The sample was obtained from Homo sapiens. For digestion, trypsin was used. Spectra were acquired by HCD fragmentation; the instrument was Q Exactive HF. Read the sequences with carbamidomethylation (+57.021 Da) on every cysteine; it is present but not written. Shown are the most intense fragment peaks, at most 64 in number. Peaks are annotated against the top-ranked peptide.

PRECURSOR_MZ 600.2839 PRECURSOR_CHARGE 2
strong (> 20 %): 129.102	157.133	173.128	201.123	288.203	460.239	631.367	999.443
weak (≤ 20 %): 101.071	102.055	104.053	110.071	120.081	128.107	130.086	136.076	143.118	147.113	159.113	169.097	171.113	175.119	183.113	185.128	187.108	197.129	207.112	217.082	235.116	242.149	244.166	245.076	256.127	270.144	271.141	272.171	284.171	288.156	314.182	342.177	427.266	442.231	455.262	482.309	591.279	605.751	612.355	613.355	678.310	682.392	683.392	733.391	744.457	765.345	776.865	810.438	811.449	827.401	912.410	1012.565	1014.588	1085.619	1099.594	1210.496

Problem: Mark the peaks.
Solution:
147.113	y1
460.239	y4
591.279	y5
678.310	y6
765.345	y7
912.410	y8
999.443	y9
201.123	b2
288.156	b3
129.102	y1-H2O
130.086	y1-NH3
442.231	y4-H2O
183.113	b2-H2O
270.144	b3-H2O
173.128	a2
159.113	internal VS-CO
169.097	internal VS-H2O
187.108	internal VS
217.082	internal SE
102.055	imm E
104.053	imm M
120.081	imm F

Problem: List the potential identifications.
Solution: {"TVSFSSMPSEK": "99%"}

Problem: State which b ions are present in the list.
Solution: b2 and b3.

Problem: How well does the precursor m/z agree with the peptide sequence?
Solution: Calculated m/z 600.2843 implies an error of -0.6 ppm.